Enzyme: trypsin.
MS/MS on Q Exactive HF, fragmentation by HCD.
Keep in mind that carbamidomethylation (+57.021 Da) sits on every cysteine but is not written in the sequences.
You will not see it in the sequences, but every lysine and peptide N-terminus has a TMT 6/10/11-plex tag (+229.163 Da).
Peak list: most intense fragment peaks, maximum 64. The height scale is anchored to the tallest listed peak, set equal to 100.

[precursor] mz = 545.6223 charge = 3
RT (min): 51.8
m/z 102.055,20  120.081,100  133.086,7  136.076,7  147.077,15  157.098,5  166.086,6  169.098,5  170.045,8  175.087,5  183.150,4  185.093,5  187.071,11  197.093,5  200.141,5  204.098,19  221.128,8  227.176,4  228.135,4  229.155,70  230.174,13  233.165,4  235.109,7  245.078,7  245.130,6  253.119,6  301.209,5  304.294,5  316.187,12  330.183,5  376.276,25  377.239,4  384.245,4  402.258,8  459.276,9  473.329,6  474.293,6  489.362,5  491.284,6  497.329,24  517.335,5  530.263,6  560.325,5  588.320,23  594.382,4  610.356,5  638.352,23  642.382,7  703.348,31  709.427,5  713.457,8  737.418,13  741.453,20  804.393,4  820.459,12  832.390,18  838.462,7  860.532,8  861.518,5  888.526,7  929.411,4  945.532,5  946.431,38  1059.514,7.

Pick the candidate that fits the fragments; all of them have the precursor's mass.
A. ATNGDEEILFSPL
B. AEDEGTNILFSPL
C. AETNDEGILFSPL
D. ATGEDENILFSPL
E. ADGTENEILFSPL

It is D, ATGEDENILFSPL.

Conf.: 0.99
Peak labels:
102.055,Imm-E
120.081,Imm-F
157.098,internal SP-CO
185.093,internal SP
187.071,internal GE
200.141,internal NI-CO
227.176,internal IL
228.135,internal NI
229.155,y(2)
235.109,internal FS
245.078,internal ED
301.209,b(1)
316.187,y(3)
384.245,b(2)-H2O
402.258,b(2)
459.276,b(3)
560.325,a(4)
588.320,b(4)
703.348,b(5)
804.393,a(6)
832.390,b(6)
929.411,b(7)-NH3
946.431,b(7)
1059.514,b(8)